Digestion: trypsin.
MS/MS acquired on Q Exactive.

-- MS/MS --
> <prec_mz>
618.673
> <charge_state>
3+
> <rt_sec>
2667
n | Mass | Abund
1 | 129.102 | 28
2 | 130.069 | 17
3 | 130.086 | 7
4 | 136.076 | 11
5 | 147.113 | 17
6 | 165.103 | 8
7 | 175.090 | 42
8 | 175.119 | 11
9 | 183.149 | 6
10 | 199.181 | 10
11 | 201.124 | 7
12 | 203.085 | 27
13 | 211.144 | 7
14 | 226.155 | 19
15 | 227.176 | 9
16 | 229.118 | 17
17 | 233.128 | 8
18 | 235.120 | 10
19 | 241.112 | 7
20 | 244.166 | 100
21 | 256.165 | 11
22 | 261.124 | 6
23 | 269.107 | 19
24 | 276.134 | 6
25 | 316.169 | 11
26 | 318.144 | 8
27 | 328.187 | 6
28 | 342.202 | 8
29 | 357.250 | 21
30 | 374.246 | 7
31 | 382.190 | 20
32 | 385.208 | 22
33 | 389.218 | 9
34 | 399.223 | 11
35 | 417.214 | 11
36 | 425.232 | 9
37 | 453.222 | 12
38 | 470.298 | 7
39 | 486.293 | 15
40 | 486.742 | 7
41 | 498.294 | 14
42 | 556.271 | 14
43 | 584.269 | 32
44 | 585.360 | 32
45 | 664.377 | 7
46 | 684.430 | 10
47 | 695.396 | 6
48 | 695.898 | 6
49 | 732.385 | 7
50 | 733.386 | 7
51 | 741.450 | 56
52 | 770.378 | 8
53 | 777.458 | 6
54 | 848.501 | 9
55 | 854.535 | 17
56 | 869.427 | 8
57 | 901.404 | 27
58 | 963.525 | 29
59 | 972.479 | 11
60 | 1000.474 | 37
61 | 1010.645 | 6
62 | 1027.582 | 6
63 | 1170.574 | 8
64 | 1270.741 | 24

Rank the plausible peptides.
{"MAIMHPYGVIGVVELPK": "99%"}

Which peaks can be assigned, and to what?
y1-H2O (129.102); y1-NH3 (130.086); imm Y (136.076); y1 (147.113); a2 (175.090); internal LP-CO (183.149); internal VE-CO (201.124); b2 (203.085); internal LP (211.144); y2-H2O (226.155); internal VE (229.118); internal PY-CO (233.128); internal HP (235.120); internal MH-CO (241.112); y2 (244.166); internal GVV (256.165); internal PY (261.124); internal MH (269.107); b3 (316.169); internal PYG (318.144); internal VVE (328.187); internal VEL (342.202); y3 (357.250); internal IMH (382.190); internal GVVE (385.208); internal PYGV (417.214); y4 (486.293); a5 (556.271); b5 (584.269); y5 (585.360); y6 (684.430); y13-H2O^2 (695.396); y13-H2O^2 iso1 (695.898); y7 (741.450); y8 (854.535); b8 (901.404); a9 (972.479); b9 (1000.474); b11 (1170.574); y12 (1270.741)